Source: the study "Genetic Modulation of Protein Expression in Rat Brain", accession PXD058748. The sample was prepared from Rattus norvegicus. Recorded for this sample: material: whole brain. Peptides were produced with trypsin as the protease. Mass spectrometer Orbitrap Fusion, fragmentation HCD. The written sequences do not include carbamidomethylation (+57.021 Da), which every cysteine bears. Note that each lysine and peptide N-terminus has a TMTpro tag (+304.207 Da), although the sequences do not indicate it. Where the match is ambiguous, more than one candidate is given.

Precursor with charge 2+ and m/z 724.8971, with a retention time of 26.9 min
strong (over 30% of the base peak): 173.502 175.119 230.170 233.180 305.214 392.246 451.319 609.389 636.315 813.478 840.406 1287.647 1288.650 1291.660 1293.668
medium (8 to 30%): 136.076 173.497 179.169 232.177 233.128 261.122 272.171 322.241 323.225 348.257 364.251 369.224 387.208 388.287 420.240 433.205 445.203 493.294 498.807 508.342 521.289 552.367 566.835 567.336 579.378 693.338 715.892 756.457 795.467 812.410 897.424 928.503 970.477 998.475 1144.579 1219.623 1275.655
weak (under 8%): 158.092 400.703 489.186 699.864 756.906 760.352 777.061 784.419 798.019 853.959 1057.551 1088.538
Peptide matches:
1. SEDGFGTK: 0.99
Calculated mass: 1447.7804 Da
Backbone bonds with an ion: 7 of 7
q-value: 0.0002
From protein: Mediator of RNA polymerase II transcription subunit 13 (Med13l, F1LZT8)
Neutral mass: 1447.780 Da
Assigned peaks: 305.214 cleaved tag | 364.251 a1 | 392.246 b1 | 451.319 y1 | 493.294 a2 | 521.289 b2 | 552.367 y2 | 609.389 y3 | 636.315 b3 | 693.338 b4 | 715.892 parent-H2O^2 | 756.457 y4 | 795.467 y5-H2O | 812.410 a5 | 813.478 y5 | 840.406 b5 | 897.424 b6 | 928.503 y6 | 970.477 a7 | 998.475 b7 | 1057.551 y7